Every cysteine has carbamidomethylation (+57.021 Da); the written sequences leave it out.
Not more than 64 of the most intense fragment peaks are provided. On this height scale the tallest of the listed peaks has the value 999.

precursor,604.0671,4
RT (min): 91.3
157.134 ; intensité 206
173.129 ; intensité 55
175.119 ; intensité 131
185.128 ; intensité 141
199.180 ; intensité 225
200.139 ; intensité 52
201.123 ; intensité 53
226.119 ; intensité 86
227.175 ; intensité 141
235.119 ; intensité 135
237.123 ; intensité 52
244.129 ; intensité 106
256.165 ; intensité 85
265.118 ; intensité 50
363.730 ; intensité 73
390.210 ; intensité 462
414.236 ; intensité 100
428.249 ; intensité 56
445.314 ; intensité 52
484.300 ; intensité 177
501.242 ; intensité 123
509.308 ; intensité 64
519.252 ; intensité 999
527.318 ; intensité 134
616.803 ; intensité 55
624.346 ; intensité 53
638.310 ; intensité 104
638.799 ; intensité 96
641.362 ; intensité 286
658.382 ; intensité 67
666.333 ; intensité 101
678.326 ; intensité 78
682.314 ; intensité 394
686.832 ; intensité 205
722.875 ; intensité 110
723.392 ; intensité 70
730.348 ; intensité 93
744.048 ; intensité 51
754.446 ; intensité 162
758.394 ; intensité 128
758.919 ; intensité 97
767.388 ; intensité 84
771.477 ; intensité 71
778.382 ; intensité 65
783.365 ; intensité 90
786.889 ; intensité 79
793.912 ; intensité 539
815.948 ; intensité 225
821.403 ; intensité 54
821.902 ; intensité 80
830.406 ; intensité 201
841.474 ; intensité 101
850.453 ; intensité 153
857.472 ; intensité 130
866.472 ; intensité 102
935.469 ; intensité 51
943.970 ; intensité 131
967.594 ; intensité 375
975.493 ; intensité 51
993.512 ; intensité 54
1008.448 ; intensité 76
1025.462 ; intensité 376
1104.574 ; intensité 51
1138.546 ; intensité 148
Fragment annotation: y1 = 175.12 | y3 = 390.21 | y4 = 519.25 | y5 = 682.31 | y6 = 783.37 | y9 = 1025.46 | y10 = 1138.55 | y11²⁺ = 638.31 | y12²⁺ = 686.83 | y13²⁺ = 730.35 | y14²⁺ = 786.89 | y15²⁺ = 830.41 | y17²⁺ = 943.97 | y18²⁺ = 993.51 | y21³⁺ = 767.39 | b2 = 185.13 | b4 = 428.25 | b5 = 527.32 | b6 = 641.36 | b7 = 754.45 | b8 = 841.47 | b15²⁺ = 758.92 | b16²⁺ = 815.95 | b17²⁺ = 866.47 | y4-H2O = 501.24 | y12-NH3²⁺ = 678.33 | y14-NH3²⁺ = 778.38 | y15-H2O²⁺ = 821.40 | y15-NH3²⁺ = 821.90 | b5-H2O = 509.31 | b17-H2O²⁺ = 857.47 | a2 = 157.13 | internal IS-CO = 173.13 | internal IS = 201.12 | internal PH = 235.12 | internal TY-CO = 237.12 | internal DK = 244.13 | internal TY = 265.12 | internal ADKV = 414.24
Call: LADKVNISLSPHIGANTYESQR
Match probability: 99%
Molecular formula: C104H169N31O35
Bonds covered: 18 of 21
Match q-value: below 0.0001
Protein match: D-3-phosphoglycerate dehydrogenase (serA, O67741)
Taxon: Aquifex aeolicus
Measured neutral mass: 2412.239 Da
Residues the ladder does not order: D3-K4, G14-A15, S20-Q21

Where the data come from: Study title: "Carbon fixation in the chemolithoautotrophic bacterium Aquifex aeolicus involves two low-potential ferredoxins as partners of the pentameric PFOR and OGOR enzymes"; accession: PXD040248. Sample species: Aquifex aeolicus. Recorded for this sample: strain: VF5; material: cells; medium: SME mineral medium with H2/CO2 and thiosulfate; time: late exponential phase; extract: soluble fraction. The proteins had been digested by trypsin. For these measurements the instrument was Q Exactive and fragmentation was done by HCD.